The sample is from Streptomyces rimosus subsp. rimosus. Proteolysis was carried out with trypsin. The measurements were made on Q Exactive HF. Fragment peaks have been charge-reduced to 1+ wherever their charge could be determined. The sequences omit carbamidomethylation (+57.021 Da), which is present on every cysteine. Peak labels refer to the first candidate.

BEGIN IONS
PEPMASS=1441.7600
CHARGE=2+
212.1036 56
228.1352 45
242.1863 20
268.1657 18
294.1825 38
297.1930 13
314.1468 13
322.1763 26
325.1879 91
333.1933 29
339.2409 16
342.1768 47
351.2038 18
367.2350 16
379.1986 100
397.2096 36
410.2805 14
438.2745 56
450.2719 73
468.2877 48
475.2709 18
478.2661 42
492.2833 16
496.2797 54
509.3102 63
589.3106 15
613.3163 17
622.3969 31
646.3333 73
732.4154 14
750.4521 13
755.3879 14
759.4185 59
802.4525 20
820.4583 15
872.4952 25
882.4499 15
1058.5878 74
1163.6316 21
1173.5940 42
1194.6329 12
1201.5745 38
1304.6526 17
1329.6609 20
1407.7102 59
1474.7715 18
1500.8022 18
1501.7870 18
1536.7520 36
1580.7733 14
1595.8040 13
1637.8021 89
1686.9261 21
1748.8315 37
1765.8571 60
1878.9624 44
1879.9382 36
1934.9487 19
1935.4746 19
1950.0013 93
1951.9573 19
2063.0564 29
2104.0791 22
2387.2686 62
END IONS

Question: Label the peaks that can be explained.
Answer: 333.19 -> y2 +WK, 475.27 -> y4 +AA, 589.31 -> y5 +N, 646.33 -> y6 +G, 759.42 -> y7 +L, 872.50 -> y8 +L, 1058.59 -> y9 +W, 1173.59 -> y10 +D, 1407.71 -> y12 +SF, 1536.75 -> y13 +E, 1637.80 -> y14 +T, 1765.86 -> y15 +Q, 1878.96 -> y16 +L, 1950.00 -> y17 +A, 2063.06 -> y18 +L, 2387.27 -> y21 +PNL, 397.21 -> b4, 496.28 -> b5 +V, 820.46 -> b8 +PNL, 1748.83 -> y15-NH3, 322.18 -> b3-H2O, 379.20 -> b4-H2O, 478.27 -> b5-H2O, 802.45 -> b8-H2O, 212.10 -> internal-PN, 228.14 -> internal-NL, 268.17 -> internal-PLG, 314.15 -> internal-GNAA, 325.19 -> internal-PNL, 367.24 -> internal-PLGV, 438.27 -> internal-PNLL, 509.31 -> internal-PNLLA, 622.40 -> internal-PNLLAL

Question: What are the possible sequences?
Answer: EPLGVPNLLALQTESFDWLLGNAAWK
Assignment confidence: 0.99
Runners-up: none close

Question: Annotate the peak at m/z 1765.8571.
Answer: m/z 1765.8571 is assigned as y15, that is, the last 15 residues (QTESFDWLLGNAAWK), charge 1+.

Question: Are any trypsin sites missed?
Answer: No missed cleavages.

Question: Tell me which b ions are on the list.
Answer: b4, b5 and b8.